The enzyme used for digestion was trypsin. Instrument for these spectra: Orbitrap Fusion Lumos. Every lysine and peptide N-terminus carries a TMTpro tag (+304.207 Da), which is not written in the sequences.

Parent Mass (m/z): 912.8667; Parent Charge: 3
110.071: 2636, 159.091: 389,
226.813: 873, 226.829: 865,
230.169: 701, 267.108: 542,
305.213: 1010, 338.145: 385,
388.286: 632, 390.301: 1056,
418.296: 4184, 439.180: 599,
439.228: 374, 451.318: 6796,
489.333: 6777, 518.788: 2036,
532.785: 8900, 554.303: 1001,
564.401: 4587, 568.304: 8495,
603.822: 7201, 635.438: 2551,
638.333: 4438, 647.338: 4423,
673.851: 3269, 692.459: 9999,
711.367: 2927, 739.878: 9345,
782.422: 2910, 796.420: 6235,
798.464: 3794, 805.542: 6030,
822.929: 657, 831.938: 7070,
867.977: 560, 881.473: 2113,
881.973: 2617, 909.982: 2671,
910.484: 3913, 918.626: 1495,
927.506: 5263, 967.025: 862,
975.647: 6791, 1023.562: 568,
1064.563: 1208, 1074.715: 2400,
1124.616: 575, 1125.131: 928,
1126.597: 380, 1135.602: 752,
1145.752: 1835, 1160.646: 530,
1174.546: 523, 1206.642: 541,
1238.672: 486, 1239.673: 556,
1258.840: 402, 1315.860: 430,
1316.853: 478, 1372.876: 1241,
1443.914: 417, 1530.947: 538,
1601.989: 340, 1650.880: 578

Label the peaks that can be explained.
Imm-H 110.071 | internal EH 267.108 | tag ion 305.213 | internal EHA 338.145 | a1 390.301 | b1 418.296 | internal PPDE 439.180 | y1 451.318 | b2 489.333 | b7++ 532.785 | y2 564.401 | b8++ 568.304 | b9++ 603.822 | y3 635.438 | b10-H2O++ 638.333 | b10++ 647.338 | b11-H2O++ 673.851 | y4 692.459 | b12++ 711.367 | b13++ 739.878 | b14++ 796.420 | b5 798.464 | y5 805.542 | b15-H2O++ 822.929 | b15++ 831.938 | b16++ 881.473 | b16++ isotope 881.973 | b17++ 909.982 | b17++ isotope 910.484 | y6 918.626 | b6 927.506 | y7 975.647 | b7 1064.563 | y8 1074.715 | b8 1135.602 | y9 1145.752 | b9 1206.642 | y10 1258.840 | y11 1315.860 | y11 isotope 1316.853 | y12 1372.876 | y13 1443.914 | y14 1530.947 | y15 1601.989

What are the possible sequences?
1) IAPPDEHAASAGGLAVGILGALK (near certain, 99%)

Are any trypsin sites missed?
No missed sites.

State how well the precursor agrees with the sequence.
From the calculated m/z, 912.8683, an error of -1.8 ppm follows.

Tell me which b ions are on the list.
b1, b2, b5, b6, b7, b8, b9, b10, b12, b13, b14, b15, b16 and b17.